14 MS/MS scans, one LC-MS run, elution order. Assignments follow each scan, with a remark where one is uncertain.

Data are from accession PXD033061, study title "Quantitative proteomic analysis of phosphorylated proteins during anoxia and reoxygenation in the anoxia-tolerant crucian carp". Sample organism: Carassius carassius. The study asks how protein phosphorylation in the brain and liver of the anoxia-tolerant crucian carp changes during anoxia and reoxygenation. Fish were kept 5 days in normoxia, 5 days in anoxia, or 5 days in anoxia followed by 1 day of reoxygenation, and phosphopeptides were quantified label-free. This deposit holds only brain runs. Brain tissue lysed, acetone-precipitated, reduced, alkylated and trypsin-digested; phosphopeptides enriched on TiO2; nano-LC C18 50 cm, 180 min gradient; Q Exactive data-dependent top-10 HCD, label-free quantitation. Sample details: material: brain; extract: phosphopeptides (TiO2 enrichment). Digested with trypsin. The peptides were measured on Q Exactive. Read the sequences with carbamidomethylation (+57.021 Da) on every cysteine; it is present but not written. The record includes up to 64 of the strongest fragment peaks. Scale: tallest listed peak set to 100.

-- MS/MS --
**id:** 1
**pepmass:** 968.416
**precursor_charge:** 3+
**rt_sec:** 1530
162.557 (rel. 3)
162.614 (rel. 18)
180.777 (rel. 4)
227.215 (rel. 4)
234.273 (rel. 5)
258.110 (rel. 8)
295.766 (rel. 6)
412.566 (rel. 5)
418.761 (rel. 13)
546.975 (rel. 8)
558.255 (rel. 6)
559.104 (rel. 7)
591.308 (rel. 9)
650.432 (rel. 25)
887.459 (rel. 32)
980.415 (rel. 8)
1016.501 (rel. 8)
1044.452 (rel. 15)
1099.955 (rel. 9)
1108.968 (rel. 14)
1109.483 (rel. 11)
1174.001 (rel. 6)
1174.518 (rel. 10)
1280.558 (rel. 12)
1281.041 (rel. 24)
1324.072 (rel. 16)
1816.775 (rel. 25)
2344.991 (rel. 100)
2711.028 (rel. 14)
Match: AADSGGVEEEAAGEQEQNDEPQAGKDSGK
Match probability: 0.90
Mods: none
Peak labels: 887.46: y9, 1816.78: y17, 1044.45: y20++, 1108.97: y21++, 1099.96: y21-H2O++, 591.31: y6, 1016.50: y10, 258.11: b3, 558.26: b7

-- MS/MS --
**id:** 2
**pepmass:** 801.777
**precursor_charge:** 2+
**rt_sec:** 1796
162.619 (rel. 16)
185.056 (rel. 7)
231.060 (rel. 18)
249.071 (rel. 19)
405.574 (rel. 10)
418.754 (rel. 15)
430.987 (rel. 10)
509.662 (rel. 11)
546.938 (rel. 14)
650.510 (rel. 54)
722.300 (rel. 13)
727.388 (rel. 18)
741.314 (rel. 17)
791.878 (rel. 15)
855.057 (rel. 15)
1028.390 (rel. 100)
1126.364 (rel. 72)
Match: RAGEES[Phospho]EGDDLDDD
Match probability: 0.60
Peak labels: 1028.39: b10-H3PO4, 1126.36: b10, 249.07: y2, 231.06: y2-H2O, 741.31: b7-H3PO4

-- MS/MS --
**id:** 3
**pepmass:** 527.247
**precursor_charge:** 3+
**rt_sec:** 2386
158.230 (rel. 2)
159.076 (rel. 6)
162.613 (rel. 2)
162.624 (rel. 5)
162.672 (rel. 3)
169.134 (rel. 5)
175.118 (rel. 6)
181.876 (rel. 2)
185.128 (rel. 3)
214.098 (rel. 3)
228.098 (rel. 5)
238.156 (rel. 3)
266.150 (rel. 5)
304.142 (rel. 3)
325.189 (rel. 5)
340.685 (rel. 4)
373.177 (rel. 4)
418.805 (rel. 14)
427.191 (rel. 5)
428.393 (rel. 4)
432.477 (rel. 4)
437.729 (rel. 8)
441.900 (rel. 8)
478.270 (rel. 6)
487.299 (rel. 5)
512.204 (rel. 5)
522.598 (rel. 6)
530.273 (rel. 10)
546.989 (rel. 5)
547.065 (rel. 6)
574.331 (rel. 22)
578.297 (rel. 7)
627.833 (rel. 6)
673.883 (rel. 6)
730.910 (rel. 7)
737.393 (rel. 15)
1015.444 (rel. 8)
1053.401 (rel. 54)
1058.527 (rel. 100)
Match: TGS[Phospho]PVPSHYSALQR
Match probability: 0.98
Mods: phosphorylation on S3
Peak labels: 1058.53: y9, 574.33: y5, 737.39: y6, 437.73: y7++, 175.12: y1, 159.08: b2, 627.83: y11++, 228.10: b3-H3PO4, 487.30: y4, 185.13: int(AL)

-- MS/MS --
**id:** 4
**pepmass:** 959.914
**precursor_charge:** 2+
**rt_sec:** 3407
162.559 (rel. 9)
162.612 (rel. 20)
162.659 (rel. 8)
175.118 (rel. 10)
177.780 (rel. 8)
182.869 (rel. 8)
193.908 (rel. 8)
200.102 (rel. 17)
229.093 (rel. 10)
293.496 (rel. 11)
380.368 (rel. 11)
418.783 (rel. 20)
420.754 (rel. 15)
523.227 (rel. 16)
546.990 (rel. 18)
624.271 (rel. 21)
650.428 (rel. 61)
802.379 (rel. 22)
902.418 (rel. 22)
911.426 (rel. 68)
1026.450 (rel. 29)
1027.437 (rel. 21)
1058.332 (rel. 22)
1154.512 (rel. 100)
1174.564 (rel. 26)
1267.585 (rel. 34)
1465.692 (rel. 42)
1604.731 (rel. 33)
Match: AQSS[Phospho]PTLQDSSLTCSTR
Match probability: 0.85
Lower-ranked matches: AQS[Phospho]SPTLQDSSLTCSTR (prob. 0.15)
Mods: phosphorylation on S4
Peak labels (best match): 1154.51: y10, 911.43: y8, 1465.69: y13, 1267.59: y11, 1026.45: y9, 624.27: y5, 200.10: b2, 523.23: y4, 175.12: y1

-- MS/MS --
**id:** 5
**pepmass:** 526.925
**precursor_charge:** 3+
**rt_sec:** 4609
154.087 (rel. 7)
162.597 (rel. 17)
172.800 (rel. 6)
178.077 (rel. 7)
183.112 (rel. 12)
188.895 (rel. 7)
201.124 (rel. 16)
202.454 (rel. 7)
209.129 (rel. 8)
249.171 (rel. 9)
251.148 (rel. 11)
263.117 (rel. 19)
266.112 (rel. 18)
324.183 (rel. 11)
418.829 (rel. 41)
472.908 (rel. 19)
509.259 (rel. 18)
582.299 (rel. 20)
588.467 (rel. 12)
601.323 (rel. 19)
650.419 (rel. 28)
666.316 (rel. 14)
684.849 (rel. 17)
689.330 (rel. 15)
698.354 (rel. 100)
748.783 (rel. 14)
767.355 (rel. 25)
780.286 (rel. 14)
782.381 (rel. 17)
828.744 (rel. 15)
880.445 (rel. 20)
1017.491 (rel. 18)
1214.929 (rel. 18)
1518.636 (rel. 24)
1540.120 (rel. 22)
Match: IS[Phospho]PAIHITMAETSK
Match probability: 0.90
Mods: phosphorylation on S2
Peak labels: 767.36: y7, 880.45: y8, 601.32: y11++, 509.26: y9++, 1017.49: y9, 666.32: y6, 183.11: b2-H3PO4

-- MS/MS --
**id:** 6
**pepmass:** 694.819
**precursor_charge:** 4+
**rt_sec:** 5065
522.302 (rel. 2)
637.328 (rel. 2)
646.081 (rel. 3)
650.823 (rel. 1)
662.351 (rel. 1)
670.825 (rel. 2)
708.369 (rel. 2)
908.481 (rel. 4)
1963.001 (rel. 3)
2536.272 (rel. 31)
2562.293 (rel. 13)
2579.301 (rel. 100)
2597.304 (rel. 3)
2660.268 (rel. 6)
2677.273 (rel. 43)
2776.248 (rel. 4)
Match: GNRPEGGS[Phospho]TS[Phospho]RDRQPITVADFISR
Match probability: 0.25
Lower-ranked matches: GNRPEGGS[Phospho]T[Phospho]SRDRQPITVADFISR (prob. 0.15); GNRPEGGST[Phospho]S[Phospho]RDRQPITVADFISR (prob. 0.15)
Peak labels (best match): 2776.25: precursor, 908.48: y8, 708.37: y6, 637.33: y5, 522.30: y4

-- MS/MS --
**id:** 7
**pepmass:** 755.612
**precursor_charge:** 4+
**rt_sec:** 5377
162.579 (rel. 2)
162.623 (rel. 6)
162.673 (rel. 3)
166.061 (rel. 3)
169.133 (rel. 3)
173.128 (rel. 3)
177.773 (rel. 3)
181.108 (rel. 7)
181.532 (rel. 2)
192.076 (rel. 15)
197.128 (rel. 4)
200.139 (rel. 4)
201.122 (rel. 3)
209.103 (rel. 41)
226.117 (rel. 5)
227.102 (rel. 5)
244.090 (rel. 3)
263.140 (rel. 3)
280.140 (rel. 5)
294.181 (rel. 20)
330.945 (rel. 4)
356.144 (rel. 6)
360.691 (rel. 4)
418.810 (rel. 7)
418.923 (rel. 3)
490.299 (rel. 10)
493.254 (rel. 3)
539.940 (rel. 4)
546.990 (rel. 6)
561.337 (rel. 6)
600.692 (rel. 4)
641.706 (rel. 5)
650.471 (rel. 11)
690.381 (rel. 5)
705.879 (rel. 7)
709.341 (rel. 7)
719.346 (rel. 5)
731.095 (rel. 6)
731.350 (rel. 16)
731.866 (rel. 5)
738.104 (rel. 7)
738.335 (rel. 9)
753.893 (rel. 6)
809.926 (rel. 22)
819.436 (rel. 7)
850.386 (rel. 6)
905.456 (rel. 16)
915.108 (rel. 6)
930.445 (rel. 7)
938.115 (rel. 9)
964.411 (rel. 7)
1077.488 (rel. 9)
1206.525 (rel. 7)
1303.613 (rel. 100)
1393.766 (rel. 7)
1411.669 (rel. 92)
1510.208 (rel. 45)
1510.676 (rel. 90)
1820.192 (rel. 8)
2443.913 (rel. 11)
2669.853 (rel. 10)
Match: AHALS[Phospho]RISDESLDKIPEEEEEAPVFK
Match probability: 0.30
Lower-ranked matches: AHALSRISDES[Phospho]LDKIPEEEEEAPVFK (prob. 0.30); AHALSRIS[Phospho]DESLDKIPEEEEEAPVFK (prob. 0.25)
Peak labels (best match): 1303.61: y11, 1510.21: precursor++, 209.10: b2, 809.93: b15-H3PO4++, 294.18: y2, 490.30: y4, 738.34: b13++, 819.44: y7, 181.11: a2, 930.45: y8-H2O, 356.14: int(PEE), 561.34: y5, 280.14: b3, 690.38: y6, 197.13: y3++

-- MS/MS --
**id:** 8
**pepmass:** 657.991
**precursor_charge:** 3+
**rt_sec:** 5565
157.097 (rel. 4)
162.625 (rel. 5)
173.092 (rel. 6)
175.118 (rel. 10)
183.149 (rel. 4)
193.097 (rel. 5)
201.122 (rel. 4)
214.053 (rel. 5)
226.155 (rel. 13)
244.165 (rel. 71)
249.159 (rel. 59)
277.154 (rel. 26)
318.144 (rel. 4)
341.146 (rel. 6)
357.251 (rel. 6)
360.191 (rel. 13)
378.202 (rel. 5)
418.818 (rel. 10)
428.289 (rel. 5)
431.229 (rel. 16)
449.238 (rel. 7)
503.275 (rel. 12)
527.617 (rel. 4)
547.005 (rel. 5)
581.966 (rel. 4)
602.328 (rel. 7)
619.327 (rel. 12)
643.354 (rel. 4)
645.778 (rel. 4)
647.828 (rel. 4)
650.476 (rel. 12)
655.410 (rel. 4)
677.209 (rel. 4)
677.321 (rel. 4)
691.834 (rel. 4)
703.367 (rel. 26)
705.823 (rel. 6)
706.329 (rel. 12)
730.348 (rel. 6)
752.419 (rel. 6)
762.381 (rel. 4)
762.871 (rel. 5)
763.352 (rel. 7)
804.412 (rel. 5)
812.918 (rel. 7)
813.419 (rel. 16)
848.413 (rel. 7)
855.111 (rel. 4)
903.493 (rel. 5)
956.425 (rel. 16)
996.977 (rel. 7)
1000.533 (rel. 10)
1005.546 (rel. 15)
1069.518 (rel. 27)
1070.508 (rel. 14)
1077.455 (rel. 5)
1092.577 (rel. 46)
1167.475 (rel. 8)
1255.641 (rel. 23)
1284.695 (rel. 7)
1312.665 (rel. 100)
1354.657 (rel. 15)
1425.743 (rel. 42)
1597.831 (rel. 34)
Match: LYTAIGYSGS[Phospho]SHNLALPK
Match probability: 0.55
Lower-ranked matches: LYTAIGYSGSS[Phospho]HNLALPK (prob. 0.45)
Peak labels (best match): 1312.67: y13-H3PO4, 244.17: y2, 249.16: a2, 1092.58: y11-H3PO4, 1425.74: y14-H3PO4, 1597.83: y16-H3PO4, 277.15: b2, 1255.64: y12-H3PO4, 431.23: b4-H2O, 1005.55: y10-H3PO4, 360.19: b3-H2O, 226.16: y2-H2O, 503.28: y10-H3PO4++, 848.41: y16++, 449.24: b4, 705.82: y13++, 357.25: y3, 173.09: int(TA), 428.29: y4, 378.20: b3, 762.38: y14++, 655.41: y6, 677.32: y12++

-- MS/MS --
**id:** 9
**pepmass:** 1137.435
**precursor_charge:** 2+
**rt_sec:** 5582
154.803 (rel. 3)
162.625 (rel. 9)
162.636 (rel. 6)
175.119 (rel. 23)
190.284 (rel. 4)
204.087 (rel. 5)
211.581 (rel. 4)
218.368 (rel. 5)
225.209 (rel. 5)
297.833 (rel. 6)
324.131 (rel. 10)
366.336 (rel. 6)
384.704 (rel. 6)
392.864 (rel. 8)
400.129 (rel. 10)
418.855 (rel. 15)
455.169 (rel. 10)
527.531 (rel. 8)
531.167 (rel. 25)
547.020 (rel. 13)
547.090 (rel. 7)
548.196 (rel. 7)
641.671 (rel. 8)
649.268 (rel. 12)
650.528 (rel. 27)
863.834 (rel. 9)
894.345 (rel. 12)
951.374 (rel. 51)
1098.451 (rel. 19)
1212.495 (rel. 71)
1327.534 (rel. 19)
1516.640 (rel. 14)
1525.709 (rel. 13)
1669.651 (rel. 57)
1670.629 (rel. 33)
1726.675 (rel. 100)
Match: GGMGNMGPGGMDNFGGGMNNMDR
Match probability: 0.90
Mods: none
Peak labels: 1726.68: y17, 1212.50: y11, 1669.65: y16, 951.37: y9, 531.17: b6-NH3, 175.12: y1, 1098.45: y10, 1327.53: y12, 649.27: y5, 894.35: y8, 400.13: b5-NH3, 863.83: y17++, 548.20: b6

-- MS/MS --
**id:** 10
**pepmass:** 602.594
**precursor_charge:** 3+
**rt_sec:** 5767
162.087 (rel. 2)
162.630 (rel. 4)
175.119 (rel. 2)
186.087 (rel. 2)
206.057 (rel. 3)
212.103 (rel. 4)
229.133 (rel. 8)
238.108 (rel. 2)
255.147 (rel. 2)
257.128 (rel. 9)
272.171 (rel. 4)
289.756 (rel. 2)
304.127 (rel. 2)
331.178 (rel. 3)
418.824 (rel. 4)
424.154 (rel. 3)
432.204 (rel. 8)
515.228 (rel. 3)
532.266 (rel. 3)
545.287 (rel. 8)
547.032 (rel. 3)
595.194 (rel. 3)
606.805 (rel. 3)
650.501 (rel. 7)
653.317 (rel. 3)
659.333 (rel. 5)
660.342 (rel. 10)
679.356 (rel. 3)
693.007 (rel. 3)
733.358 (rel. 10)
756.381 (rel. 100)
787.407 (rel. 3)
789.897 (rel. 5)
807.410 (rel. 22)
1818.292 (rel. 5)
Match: AASFSSFS[Phospho]GQPNICPR
Match probability: 0.25
Lower-ranked matches: AASFSS[Phospho]FSGQPNICPR (prob. 0.25); AAS[Phospho]FSSFSGQPNICPR (prob. 0.20); AASFS[Phospho]SFSGQPNICPR (prob. 0.15)
Peak labels (best match): 756.38: y6, 545.29: y4, 432.20: y3, 659.33: y5, 272.17: y2, 212.10: b3-H2O, 175.12: y1, 186.09: int(GQ), 255.15: y2-NH3

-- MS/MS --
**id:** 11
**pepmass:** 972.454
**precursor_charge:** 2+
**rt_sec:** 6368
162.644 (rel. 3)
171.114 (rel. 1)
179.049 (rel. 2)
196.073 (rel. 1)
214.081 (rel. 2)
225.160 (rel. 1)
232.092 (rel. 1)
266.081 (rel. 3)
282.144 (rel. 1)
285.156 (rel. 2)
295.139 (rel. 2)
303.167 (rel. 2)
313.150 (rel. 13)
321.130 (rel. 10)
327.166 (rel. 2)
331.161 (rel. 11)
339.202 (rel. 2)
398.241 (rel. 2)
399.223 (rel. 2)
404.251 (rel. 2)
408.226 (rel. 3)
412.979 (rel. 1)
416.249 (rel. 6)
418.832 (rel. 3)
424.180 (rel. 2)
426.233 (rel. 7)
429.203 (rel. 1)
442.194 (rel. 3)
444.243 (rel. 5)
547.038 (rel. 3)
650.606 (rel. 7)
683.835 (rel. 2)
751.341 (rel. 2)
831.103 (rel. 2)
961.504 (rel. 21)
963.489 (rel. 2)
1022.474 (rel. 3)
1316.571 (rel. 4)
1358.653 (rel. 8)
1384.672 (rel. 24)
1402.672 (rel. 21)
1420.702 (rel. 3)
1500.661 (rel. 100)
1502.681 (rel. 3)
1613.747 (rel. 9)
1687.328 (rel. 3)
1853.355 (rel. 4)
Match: GSSVLPSSTS[Phospho]PISMESAVK
Match probability: 0.60
Lower-ranked matches: GSSVLPSS[Phospho]TSPISMESAVK (prob. 0.20); GSSVLPSST[Phospho]SPISMESAVK (prob. 0.05)
Peak labels (best match): 1500.66: y14, 1402.67: y14-H3PO4, 961.50: y9, 313.15: b4-H2O, 331.16: b4, 1613.75: y15, 426.23: b5-H2O, 416.25: a5, 444.24: b5, 1316.57: y12, 404.25: y4, 214.08: b3-H2O, 303.17: a4, 232.09: b3, 171.11: int(AV)

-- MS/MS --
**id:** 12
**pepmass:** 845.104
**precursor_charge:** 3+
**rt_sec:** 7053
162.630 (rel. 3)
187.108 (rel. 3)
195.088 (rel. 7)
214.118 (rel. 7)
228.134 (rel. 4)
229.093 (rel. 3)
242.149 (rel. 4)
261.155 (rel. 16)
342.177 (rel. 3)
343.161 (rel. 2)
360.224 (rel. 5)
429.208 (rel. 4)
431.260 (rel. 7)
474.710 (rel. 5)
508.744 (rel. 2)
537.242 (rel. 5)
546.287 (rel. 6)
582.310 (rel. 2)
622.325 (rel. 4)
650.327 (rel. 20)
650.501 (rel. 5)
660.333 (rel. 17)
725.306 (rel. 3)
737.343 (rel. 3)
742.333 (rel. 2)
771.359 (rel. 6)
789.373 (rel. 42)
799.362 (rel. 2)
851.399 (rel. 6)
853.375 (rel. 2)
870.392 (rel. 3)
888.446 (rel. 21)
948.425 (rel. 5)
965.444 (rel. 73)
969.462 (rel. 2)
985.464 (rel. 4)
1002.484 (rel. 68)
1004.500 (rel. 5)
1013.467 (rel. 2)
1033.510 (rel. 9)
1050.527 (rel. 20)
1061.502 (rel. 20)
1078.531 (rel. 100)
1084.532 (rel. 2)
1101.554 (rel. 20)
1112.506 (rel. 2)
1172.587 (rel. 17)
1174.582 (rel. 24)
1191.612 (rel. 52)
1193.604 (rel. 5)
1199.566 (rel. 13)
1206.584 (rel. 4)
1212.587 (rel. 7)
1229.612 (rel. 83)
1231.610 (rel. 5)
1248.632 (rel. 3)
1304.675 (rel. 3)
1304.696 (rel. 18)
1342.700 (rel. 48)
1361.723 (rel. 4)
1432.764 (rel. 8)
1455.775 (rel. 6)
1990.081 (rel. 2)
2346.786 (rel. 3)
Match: GHLDNISNNLLIGAVNVENDAVNK
Match probability: 0.99
Mods: none
Peak labels: 1078.53: b10, 1229.61: y12, 965.44: b9, 1002.48: y9, 1191.61: b11, 1342.70: y13, 789.37: y7, 1174.58: b11-NH3, 888.45: y8, 650.33: b6, 1101.55: y10, 1061.50: b10-NH3, 1050.53: a10, 1304.70: b12, 660.33: y6, 1172.59: y11, 261.16: y2, 1432.76: b14, 1212.59: y12-NH3, 431.26: y4, 195.09: b2, 214.12: int(VN), 771.36: y7-H2O, 1455.78: y14, 546.29: y5, 851.40: b8, 537.24: b5, 948.43: b9-NH3, 360.22: y3, 474.71: b9-NH3++, 985.46: y9-NH3, 228.13: int(NI), 1361.72: b13, 242.15: int(IGA), 429.21: int(NISN), 342.18: int(NNL), 229.09: int(NN), 1084.53: y10-NH3, 343.16: int(LDN)

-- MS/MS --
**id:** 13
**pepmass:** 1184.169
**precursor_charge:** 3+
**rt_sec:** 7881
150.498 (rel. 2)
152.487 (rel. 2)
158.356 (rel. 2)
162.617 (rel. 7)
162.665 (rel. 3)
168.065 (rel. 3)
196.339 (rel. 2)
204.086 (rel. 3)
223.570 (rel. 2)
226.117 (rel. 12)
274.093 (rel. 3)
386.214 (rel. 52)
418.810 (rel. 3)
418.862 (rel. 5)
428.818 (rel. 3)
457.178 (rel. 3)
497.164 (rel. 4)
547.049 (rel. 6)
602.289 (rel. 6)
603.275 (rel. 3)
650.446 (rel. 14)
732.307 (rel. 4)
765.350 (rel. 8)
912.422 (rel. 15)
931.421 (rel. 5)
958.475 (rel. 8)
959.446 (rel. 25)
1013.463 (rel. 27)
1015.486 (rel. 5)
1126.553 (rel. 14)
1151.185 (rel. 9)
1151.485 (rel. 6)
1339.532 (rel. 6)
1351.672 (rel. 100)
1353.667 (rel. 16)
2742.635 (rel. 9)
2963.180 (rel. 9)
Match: MHAGSTFLNPDGDS[Phospho]GTEADSEPQLTFYTDPNR
Match probability: 0.35
Lower-ranked matches: MHAGSTFLNPDGDSGTEADS[Phospho]EPQLTFYTDPNR (prob. 0.35); MHAGSTFLNPDGDSGT[Phospho]EADSEPQLTFYTDPNR (prob. 0.20)
Peak labels (best match): 1351.67: y11, 386.21: y3, 1013.46: y8, 959.45: b9, 912.42: y7, 1126.55: y9, 226.12: int(PQ), 765.35: y6, 1151.49: precursor-H3PO4+++, 602.29: y5, 732.31: b7

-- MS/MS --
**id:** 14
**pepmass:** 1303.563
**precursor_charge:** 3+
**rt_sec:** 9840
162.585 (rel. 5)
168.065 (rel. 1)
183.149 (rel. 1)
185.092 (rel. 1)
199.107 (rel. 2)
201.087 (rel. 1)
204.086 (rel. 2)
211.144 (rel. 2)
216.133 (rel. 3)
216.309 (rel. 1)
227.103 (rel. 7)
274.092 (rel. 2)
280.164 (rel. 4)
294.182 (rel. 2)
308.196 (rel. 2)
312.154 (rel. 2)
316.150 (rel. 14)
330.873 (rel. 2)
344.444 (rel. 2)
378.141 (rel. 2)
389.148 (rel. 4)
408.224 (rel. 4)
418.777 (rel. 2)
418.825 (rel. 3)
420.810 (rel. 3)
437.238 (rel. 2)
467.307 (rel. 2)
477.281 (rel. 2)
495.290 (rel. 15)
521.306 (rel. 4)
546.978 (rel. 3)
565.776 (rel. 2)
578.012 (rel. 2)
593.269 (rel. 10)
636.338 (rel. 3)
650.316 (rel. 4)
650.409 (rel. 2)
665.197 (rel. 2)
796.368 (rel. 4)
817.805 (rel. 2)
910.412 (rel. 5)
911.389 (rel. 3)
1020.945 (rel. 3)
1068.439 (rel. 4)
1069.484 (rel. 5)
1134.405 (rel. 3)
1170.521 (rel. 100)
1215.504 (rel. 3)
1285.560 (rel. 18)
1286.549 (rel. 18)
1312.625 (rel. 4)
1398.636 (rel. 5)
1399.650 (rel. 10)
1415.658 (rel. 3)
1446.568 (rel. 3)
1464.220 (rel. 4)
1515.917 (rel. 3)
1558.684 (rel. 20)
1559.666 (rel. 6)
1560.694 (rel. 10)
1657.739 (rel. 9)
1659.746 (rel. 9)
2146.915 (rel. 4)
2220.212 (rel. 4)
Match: SKS[Phospho]PLPPLEEEDEEFDDTLVCLDPYNCDLNFK
Match probability: 0.85
Mods: phosphorylation on S3
Peak labels: 1170.52: y9, 1558.68: y12, 1285.56: y10, 495.29: b5-H3PO4, 593.27: b5, 1657.74: y13, 910.41: y7, 1398.64: y11, 389.15: int(CLD), 796.37: y6, 408.22: y3, 521.31: y4, 1020.95: b18-H3PO4++, 216.13: b2, 636.34: y5, 437.24: int(PPLE), 308.20: int(PLP), 294.18: y2, 199.11: b2-NH3, 378.14: int(S[Phospho]PL), 211.14: int(PL), 183.15: int(PL-CO)